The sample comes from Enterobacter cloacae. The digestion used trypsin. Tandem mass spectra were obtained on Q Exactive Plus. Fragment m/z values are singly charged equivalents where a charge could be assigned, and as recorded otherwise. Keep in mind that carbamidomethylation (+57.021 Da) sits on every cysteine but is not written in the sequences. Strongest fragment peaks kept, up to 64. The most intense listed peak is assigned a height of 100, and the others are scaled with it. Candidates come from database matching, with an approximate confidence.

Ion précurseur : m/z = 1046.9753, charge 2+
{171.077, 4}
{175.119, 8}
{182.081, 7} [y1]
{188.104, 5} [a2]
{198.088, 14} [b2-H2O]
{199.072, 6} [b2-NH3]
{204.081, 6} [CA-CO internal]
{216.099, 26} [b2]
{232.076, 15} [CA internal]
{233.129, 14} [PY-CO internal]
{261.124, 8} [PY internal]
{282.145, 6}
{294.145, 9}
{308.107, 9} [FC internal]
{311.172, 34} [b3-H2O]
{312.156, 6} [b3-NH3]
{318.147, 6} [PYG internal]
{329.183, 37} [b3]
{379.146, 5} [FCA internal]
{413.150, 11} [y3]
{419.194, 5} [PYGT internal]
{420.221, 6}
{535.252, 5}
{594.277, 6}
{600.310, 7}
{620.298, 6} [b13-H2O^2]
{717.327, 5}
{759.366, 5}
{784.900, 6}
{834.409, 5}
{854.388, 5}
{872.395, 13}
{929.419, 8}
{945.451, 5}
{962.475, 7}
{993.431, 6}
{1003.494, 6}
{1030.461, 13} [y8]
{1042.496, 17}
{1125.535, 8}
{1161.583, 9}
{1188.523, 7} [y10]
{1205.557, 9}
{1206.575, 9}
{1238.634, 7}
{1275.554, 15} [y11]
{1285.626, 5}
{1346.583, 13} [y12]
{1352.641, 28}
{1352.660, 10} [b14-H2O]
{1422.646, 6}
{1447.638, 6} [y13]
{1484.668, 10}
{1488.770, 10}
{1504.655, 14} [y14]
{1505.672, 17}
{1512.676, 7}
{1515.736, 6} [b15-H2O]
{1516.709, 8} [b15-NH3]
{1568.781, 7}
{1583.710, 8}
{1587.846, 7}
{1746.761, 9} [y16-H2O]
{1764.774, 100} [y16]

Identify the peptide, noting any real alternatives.
1. QSLPYGTASGTHGLYFCAY: 0.99

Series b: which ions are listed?
b2 and b3.

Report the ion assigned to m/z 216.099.
The peak at m/z 216.099 is the ion b2, which here means the first 2 residues (QS), charge 1+.